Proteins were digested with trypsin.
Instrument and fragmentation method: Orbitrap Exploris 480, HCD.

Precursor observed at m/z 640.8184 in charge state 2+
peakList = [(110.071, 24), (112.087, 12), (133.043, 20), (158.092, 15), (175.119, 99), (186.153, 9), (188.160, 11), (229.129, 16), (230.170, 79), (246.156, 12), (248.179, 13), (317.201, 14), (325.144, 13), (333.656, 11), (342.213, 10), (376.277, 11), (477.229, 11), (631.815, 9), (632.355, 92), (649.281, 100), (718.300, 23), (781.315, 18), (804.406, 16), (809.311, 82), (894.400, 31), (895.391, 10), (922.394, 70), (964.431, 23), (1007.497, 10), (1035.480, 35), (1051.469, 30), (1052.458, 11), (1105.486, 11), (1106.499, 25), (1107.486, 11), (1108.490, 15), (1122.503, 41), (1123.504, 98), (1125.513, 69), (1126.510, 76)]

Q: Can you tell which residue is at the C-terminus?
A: Residue: arginine (R).

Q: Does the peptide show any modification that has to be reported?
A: Yes, the peptide carries a TMT 6/10/11-plex tag on the N-terminus, carbamidomethylation on C2 and carbamidomethylation on C5.

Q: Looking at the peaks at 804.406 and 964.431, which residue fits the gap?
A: The gap equals 160.025 and corresponds to cysteine (C) with carbamidomethylation, which has a residue mass of 160.031.

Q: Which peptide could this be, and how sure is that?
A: (+229.16)-SC(+57.02)GDC(+57.02)LLAR - 99%

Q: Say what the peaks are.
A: 112.087 (Imm-R-NH3) | 133.043 (Imm-C(cam)) | 158.092 (y1-NH3) | 175.119 (y1) | 229.129 (y2-NH3) | 230.170 (intact tag) | 246.156 (y2) | 317.201 (b1) | 342.213 (y3-NH3) | 477.229 (b2) | 631.815 (precursor-H2O^2) | 632.355 (y5) | 649.281 (b4) | 781.315 (a5) | 804.406 (y7) | 809.311 (b5) | 894.400 (a6) | 922.394 (b6) | 964.431 (y8) | 1035.480 (b7)

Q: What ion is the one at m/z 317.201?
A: The peak at m/z 317.201 belongs to b1, i.e. the first residue (S), charge 1+.

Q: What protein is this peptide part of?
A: Semaphorin-4B (SEMA4B, Q9NPR2), residues 531 to 539.

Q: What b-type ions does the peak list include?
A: b1, b2, b4, b5, b6 and b7.